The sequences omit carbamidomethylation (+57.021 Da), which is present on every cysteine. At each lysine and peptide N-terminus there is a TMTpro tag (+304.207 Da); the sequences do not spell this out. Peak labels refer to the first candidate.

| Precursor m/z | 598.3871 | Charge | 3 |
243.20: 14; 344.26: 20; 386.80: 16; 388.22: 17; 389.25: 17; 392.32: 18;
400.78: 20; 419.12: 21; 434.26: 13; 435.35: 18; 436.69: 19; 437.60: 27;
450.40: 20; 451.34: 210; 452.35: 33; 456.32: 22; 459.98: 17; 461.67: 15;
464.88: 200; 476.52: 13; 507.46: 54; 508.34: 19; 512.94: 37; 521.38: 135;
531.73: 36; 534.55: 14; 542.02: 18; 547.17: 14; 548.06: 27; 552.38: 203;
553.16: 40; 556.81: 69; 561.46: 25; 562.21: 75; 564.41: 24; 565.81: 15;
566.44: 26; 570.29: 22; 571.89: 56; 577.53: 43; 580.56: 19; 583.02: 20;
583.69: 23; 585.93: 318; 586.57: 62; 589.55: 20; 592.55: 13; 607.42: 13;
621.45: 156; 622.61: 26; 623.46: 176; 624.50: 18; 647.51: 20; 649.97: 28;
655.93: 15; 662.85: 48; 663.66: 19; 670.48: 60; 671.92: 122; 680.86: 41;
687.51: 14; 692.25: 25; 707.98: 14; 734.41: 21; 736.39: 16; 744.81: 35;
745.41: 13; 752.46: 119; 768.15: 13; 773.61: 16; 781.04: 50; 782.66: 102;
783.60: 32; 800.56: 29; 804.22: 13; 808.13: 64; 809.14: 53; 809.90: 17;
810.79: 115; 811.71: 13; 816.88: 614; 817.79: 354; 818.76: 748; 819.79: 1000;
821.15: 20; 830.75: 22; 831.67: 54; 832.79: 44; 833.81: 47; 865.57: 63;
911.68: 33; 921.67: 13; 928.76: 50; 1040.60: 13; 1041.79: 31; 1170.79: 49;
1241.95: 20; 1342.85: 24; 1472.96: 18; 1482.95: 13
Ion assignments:
y1+	451.34
y2+	552.38
y3+	623.46
y4+	752.46
y5+	865.57
b3++	344.26
b4+	800.56
b4++	400.78
b5+	928.76
b5++	464.88
b6+	1041.79
b6++	521.38
b7+	1170.79
b7++	585.93
b8+	1241.95
b8++	621.45
b9+	1342.85
b9++	671.92
y4-H2O+	734.41
b3-NH3+	670.48
b4-H2O+	782.66
y1+ M+1	452.35
y3+ M+1	624.50
Putative peptide: RLLLQLEATK (high)
Calculated mass: 1792.1431 Da
Share of listed intensity explained: 32%
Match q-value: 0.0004
Protein match: Dynactin subunit 2 (DCTN2, Q13561)
Protein positions: 176-185
Protein's organism: Homo sapiens

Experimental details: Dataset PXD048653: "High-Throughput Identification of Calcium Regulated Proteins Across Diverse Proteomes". Species sampled: Homo sapiens. Sample conditions: strain: HEK293T; material: cell lysate, soluble fraction after heating; treatment: thermal gradient 42-62 °C (PISA); fraction: 3. Peptides were produced with trypsin as the protease. Acquisition details: instrument Orbitrap Eclipse, fragmentation CID. Low-resolution MS/MS; allow 0.5 m/z on fragment masses.